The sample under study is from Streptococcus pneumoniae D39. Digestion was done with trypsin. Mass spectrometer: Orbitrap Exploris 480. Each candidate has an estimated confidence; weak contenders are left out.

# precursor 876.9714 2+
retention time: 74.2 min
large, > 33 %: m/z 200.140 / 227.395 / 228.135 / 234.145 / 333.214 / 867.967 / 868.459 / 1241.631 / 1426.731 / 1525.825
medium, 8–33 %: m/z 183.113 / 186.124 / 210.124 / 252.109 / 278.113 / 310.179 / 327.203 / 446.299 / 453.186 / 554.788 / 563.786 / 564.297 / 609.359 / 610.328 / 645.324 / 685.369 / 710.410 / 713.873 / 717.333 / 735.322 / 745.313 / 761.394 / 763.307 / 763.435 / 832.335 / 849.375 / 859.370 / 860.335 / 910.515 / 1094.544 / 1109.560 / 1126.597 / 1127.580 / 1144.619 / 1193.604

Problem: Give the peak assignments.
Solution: 234.145 -> y2 | 333.214 -> y3 | 446.299 -> y4 | 609.359 -> y5 | 710.410 -> y6 | 910.515 -> y8 | 1126.597 -> y10 | 1241.631 -> y11 | 685.369 -> y12²⁺ | 1426.731 -> y13 | 713.873 -> y13²⁺ | 1525.825 -> y14 | 228.135 -> b2 | 327.203 -> b3 | 1109.560 -> y10-NH3 | 210.124 -> b2-H2O | 310.179 -> b3-NH3 | 610.328 -> b6-NH3 | 1127.580 -> b11-NH3 | 563.786 -> b11-H2O²⁺ | 645.324 -> b12-H2O²⁺ | 200.140 -> a2 | 867.967 -> precursor-H2O²⁺ | 868.459 -> precursor-NH3²⁺ | 186.124 -> internal-GK

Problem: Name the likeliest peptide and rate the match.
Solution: QVVGKDTDTVTYLVSK (prob. 99%)

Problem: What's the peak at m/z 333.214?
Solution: What appears at m/z 333.214 is y3, namely the last 3 residues (VSK), charge 1+.

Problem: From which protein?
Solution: Small ribosomal subunit protein bS1 (rpsA, Q8CWR9), residues 75 to 90.